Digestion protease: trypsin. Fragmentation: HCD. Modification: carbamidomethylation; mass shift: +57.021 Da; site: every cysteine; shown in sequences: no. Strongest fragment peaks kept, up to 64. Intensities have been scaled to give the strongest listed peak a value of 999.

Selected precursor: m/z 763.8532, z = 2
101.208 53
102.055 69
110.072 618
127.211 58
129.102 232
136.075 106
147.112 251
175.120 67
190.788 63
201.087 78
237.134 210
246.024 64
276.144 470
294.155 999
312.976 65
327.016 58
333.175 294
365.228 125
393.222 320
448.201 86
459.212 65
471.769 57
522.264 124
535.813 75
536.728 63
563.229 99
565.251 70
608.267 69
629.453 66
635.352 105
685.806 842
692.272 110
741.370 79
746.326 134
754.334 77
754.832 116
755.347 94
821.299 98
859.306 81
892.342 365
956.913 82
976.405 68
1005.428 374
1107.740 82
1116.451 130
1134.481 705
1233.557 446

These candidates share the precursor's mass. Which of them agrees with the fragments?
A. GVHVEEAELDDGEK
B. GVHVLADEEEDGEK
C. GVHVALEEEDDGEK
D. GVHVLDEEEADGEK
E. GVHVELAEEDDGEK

(E)
The number of matched b and y ions is 11 for A, 8 for B, 10 for C, 8 for D and 14 for E.

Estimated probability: 99%
Fragment annotation: {"102.06": "imm. E", "110.07": "imm. H", "129.10": "a2", "147.11": "y1", "201.09": "internal-AE", "237.13": "internal-VH", "276.14": "b3-H2O", "294.16": "b3", "333.18": "y3", "365.23": "a4", "393.22": "b4", "448.20": "y4", "522.26": "b5", "563.23": "y5", "608.27": "y11-H2O++", "635.35": "b6", "685.81": "y12++", "692.27": "y6", "754.83": "precursor-H2O++", "755.35": "precursor-NH3++", "892.34": "y8", "1005.43": "y9", "1116.45": "y10-H2O", "1134.48": "y10", "1233.56": "y11"}